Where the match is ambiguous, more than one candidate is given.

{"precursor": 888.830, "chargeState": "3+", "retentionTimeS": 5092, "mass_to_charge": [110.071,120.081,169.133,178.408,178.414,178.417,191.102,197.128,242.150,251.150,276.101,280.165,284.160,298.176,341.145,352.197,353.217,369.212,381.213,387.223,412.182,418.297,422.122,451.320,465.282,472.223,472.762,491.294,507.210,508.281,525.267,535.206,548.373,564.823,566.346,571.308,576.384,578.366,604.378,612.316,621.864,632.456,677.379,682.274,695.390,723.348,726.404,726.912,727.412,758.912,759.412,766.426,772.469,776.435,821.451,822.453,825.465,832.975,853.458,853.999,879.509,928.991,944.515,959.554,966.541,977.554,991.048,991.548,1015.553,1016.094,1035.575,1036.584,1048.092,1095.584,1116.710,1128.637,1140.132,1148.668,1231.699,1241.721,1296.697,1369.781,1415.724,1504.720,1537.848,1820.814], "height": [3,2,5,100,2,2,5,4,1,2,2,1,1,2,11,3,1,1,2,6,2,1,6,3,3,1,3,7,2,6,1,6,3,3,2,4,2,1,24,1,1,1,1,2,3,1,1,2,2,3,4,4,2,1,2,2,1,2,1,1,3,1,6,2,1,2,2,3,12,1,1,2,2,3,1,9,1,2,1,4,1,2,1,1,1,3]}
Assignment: (tmtpro)-WLPAGDALLQM(ox)ITIHLPSPVTA
Match probability: 99%
Explained intensity: 37%
Bond coverage: 15 of 21
From protein: Elongation factor 2 (EEF2, P13639)
Measured neutral mass: 2663.468 Da
Ion assignments: {"immonium H": 110.071, "y2": 191.102, "int(LPS-H2O)": 280.165, "int(SPV)": 284.160, "int(LPS)": 298.176, "int(PAGD)": 341.145, "int(TIH)": 352.197, "y4-H2O": 369.212, "int(PSPV)": 381.213, "y4": 387.223, "int(PAGDA)": 412.182, "int(ITIH)": 465.282, "b1": 491.294, "int(PAGDAL)": 525.267, "y6": 571.308, "a2": 576.384, "b2": 604.378, "b4": 772.469, "y8": 821.451, "y8+i": 822.453, "y15²⁺": 825.465, "b6": 944.515, "b15²⁺": 991.048, "b15²⁺+i": 991.548, "b7": 1015.553, "y10": 1035.575, "b8": 1128.637, "y11": 1148.668, "y12-CH4SO": 1231.699, "b9": 1241.721, "b10": 1369.781}

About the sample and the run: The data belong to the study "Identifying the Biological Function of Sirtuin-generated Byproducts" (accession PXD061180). The sample was obtained from Homo sapiens. Sample conditions: strain: HCT116; material: cell lysate; extract: soluble fraction after 48-58 °C heat gradient; multiplexed treatments: water control, O-acetyl-ADP-ribose, ADP-ribose, nicotinamide, NAD, AMP (1 mM each). The peptides result from digestion with trypsin. Acquisition: HCD on Orbitrap Fusion Lumos.